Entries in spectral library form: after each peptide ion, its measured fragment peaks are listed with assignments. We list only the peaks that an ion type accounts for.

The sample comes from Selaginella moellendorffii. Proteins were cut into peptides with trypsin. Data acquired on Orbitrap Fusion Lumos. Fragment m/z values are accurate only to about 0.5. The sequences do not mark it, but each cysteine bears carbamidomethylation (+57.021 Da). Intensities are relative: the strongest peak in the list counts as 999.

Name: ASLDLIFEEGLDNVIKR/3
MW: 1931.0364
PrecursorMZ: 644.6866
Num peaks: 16
254.2 21 b3-H2O+
387.3 28 b4+
482.4 34 b5-H2O+
500.4 42 b5+
501.5 13 b5+ iso1
522.6 28 y9++
592.4 217 y15+++
613.6 43 b6+
614.6 17 b6+ iso1
621.3 41 y16+++
660.7 404 y11++
717.3 501 y12++
773.9 281 y13++
831.3 854 y14++
887.9 999 y15++
931.4 165 y16++
Match confidence: firm

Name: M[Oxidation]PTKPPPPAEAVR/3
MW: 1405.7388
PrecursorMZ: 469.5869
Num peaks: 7
245.2 219 b2+
383.4 678 b7++
463.7 882 precursor-H2O+++
582.2 415 y11++
630.6 792 y12++
642.5 999 y6+
643.5 424 y6+ iso1
Match confidence: firm

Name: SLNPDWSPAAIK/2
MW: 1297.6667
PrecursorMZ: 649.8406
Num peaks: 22
201.2 21 b2+
315.2 51 b3+
331.4 20 y3+
493.0 104 y9++
550.1 883 y10++
586.5 118 y6+
587.6 27 y6+ iso1
640.8 166 precursor-H2O++
696.5 21 b6-NH3+
713.5 57 b6+
714.5 19 b6+ iso1
783.4 23 b7-NH3+
800.6 35 b7+
887.6 40 y8+
888.7 24 y8+ iso1
984.7 999 y9+
985.7 429 y9+ iso1
1039.7 29 b10+
1098.8 148 y10+
1099.8 45 y10+ iso1
1152.8 49 b11+
1153.8 41 b11+ iso1
Match confidence: firm

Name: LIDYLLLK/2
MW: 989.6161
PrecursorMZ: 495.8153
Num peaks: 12
199.2 122 a2+
227.1 106 b2+
486.7 41 y4+
649.6 54 y5+
650.5 13 y5+ iso1
731.6 29 b6+
764.6 999 y6+
765.6 404 y6+ iso1
844.7 24 b7+
845.6 10 b7+ iso1
877.8 55 y7+
878.8 24 y7+ iso1
Match confidence: firm